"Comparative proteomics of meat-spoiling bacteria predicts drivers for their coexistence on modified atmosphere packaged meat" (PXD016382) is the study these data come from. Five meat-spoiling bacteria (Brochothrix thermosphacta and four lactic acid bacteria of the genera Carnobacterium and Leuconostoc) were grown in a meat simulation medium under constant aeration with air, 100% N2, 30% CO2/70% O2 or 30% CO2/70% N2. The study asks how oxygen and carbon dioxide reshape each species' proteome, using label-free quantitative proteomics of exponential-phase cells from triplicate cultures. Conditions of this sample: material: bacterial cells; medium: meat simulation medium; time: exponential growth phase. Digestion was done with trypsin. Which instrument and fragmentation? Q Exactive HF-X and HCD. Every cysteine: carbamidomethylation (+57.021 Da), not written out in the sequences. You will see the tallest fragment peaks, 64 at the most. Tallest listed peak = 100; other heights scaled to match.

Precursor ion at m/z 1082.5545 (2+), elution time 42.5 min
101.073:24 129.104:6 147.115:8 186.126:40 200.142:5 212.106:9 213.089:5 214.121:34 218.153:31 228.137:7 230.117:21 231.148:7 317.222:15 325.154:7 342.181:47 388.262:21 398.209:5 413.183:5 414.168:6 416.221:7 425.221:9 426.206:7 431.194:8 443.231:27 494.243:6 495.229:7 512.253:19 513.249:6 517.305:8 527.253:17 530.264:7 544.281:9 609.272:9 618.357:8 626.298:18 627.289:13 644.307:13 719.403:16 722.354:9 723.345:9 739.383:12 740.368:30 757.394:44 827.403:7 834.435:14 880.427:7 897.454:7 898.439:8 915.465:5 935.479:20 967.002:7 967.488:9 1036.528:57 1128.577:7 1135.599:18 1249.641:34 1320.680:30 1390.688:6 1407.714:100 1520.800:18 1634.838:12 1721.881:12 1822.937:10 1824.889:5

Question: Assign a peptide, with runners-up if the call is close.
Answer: {"NVQTSNISANVTTDTTEAVAK": "99%"}

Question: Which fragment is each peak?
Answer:
147.115 → y1
218.153 → y2
317.222 → y3
388.262 → y4
517.305 → y5
618.357 → y6
719.403 → y7
834.435 → y8
935.479 → y9
1036.528 → y10
1135.599 → y11
1249.641 → y12
1320.680 → y13
1407.714 → y14
1520.800 → y15
1634.838 → y16
1721.881 → y17
1822.937 → y18
214.121 → b2
342.181 → b3
443.231 → b4
530.264 → b5
644.307 → b6
757.394 → b7
915.465 → b9
1128.577 → b11
129.104 → y1-H2O
200.142 → y2-H2O
1390.688 → y14-NH3
967.488 → y19-NH3++
325.154 → b3-NH3
425.221 → b4-H2O
426.206 → b4-NH3
512.253 → b5-H2O
626.298 → b6-H2O
739.383 → b7-H2O
740.368 → b7-NH3
827.403 → b8-NH3
897.454 → b9-H2O
898.439 → b9-NH3
186.126 → a2
212.106 → int(QT-H2O)
228.137 → int(VQ)
230.117 → int(QT)
416.221 → int(VQTS)
431.194 → int(QTSN)
101.073 → imm(Q)

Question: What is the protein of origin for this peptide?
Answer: Trypsin-like peptidase domain-containing protein (RAK27_14345, A0AAW9KCJ5, Carnobacterium maltaromaticum), residues 176 to 196.